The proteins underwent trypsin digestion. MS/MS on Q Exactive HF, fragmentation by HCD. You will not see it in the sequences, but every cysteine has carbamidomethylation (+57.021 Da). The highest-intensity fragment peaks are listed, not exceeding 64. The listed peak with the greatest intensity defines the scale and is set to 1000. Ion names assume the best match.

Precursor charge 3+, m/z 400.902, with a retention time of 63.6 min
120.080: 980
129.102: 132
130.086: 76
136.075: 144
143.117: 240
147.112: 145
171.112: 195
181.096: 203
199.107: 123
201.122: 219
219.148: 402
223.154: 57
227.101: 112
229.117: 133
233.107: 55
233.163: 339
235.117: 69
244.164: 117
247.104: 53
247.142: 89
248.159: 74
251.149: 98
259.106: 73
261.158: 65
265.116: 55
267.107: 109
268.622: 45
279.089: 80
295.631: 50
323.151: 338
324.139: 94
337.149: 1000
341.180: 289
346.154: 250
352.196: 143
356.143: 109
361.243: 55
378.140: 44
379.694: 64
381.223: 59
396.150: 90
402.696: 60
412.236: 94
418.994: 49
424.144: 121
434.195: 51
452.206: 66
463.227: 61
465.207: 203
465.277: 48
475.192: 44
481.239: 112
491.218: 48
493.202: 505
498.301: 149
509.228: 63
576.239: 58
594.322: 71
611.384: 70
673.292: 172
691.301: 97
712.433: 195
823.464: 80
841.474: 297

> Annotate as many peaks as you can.
y1 = 147.11; y2 = 248.16; y3 = 361.24; y4 = 498.30; y5 = 611.38; y6 = 712.43; y7 = 841.47; b2 = 261.16; y1-18 = 129.10; y1-17 = 130.09; y7-18 = 823.46; y7-18^2+ = 412.24; a2 = 233.16; int TLH = 352.20; int TLHI = 465.28; int ETLH = 481.24; Imm-F = 120.08

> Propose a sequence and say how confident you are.
LFVETLHITK
ID confidence: 0.99
Next best: none close

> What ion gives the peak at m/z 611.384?
The ion at m/z 611.384 is y5, corresponding to the last 5 residues (LHITK), charge 1+.

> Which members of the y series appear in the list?
y1, y2, y3, y4, y5, y6 and y7.

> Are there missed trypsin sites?
Count: 0.